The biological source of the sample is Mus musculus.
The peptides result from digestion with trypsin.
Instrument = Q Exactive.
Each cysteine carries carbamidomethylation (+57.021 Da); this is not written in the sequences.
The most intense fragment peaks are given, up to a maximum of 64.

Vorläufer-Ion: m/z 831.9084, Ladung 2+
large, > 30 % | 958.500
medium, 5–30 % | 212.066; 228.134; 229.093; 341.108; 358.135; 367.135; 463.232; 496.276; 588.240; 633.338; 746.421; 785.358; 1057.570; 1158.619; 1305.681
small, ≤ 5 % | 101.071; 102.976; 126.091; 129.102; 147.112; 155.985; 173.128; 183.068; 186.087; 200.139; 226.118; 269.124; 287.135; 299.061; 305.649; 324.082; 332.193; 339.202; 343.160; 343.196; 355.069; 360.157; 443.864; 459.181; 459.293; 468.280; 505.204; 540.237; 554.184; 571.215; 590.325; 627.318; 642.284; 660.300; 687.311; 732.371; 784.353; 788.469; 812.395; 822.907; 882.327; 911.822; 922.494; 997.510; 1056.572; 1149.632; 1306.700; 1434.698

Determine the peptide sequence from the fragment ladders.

A neutral mass of 1661.802 Da follows from the precursor at m/z 831.9084 with charge 2+.

y fragments, read from the C-terminus, starting with one water and one proton (19.018):
y1 147.112: +128.094 = K
y3 332.193: +185.081 = a gap that could be A + N, or G + Q
y4 463.232: +131.039 = M
y? 633.338: +170.106 = a gap that could be A + V, or G + L/I
y? 746.421: +113.083 = L/I
y? 958.500: +212.079 = a gap that could be D + P
y? 1057.570: +99.070 = V
y? 1158.619: +101.049 = T
y? 1305.681: +147.062 = F
Mass difference, last y ion to MH+: 357.13 = a gap, not read here

The b-ion series, read from the N-terminus, with a start of 1.007 (one proton):
b2 229.093: +228.086 = a gap that could be M + P, or N + N
b3 358.135: +129.042 = E
b4 505.204: +147.069 = F

That gives [228.086]EFTV[212.079]L[170.106]M[185.081]K; these steps do not settle the rest. Each L may be isoleucine.

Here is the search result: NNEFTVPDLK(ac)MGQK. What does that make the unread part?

NN weighs 228.086, for the gap of 228.086.
PD weighs 212.080, for the gap of 212.079.
K(ac) weighs 170.106, for the gap of 170.106.
GQ weighs 185.080, for the gap of 185.081.
Whole peptide: calculated 1661.808 Da, measured 1661.802.

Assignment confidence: 99%
Fragment matches: y1 (147.112); y3 (332.193); y4 (463.232); y5 (633.338); y6 (746.421); y8 (958.500); y9 (1057.570); y10 (1158.619); y11 (1305.681); b2 (229.093); b3 (358.135); b4 (505.204); y1-H2O (129.102); b2-NH3 (212.066); b3-NH3 (341.108); b5-H2O (588.240); b6-H2O (687.311); b7-H2O (784.353); prec-H2O(2+) (822.907); int. GQ (186.087); int. PDLK(ac) (496.276); int. PDLK(ac)M (627.318); immonium Q (101.071); immonium K(ac)-NH3 (126.091)